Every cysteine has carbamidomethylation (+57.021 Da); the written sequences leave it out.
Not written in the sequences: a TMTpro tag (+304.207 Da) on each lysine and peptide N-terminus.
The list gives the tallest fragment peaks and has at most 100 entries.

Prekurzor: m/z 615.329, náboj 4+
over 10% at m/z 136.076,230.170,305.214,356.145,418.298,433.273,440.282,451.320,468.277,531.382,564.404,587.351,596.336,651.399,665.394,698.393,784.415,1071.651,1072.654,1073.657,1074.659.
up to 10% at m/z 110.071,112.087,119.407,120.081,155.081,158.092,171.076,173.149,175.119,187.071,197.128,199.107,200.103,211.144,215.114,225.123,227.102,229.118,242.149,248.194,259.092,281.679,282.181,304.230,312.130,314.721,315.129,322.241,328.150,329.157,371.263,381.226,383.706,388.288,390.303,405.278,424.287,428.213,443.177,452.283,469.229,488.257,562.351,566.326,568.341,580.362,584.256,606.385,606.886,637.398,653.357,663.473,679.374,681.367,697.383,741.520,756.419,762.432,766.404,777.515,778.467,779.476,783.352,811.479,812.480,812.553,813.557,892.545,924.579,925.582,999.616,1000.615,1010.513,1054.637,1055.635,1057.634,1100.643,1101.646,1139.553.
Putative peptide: QYTSPEEIDAQLQAEK 0.99
Formula: C95[13C]14H174N22[15N]4O37
Monoisotopic mass: 2457.2884 Da
Share of listed intensity explained: 19%
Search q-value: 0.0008
Protein: 28 kDa heat- and acid-stable phosphoprotein (PDAP1, Q13442)
Precursor neutral mass: 2457.287 Da
Stretches of unproven order: P5-E6, I8-Q11, L12-Q13
Ion assignments: 451.320 y1 | 580.362 y2 | 651.399 y3 | 892.545 y5 | 433.273 b1 | 596.336 b2 | 697.383 b3 | 784.415 b4 | 1010.513 b6 | 1139.553 b7 | 562.351 y2-H2O | 281.679 y2-H2O^2 | 762.432 y4-NH3 | 381.226 y4-H2O^2 | 679.374 b3-H2O | 766.404 b4-H2O | 405.278 a1 | 568.341 a2 | 756.419 a4 | 136.076 Y immonium | 305.214 tag ion
Probably co-isolated: LLPLAANGR, 2+, precursor 614.89. Ions: 175.119 y1 | 488.257 y5 | 531.382 b2 | 698.393 y7 | 741.520 b4 | 811.479 y8 | 812.553 b5

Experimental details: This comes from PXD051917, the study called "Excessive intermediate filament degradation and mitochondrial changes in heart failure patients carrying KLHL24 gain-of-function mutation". Source species: Homo sapiens. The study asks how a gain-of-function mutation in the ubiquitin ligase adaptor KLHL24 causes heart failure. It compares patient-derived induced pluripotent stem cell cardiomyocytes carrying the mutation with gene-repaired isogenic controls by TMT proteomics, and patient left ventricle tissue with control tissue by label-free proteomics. The digesting enzyme was trypsin. Fragmentation by HCD; spectra measured on Orbitrap Exploris 480.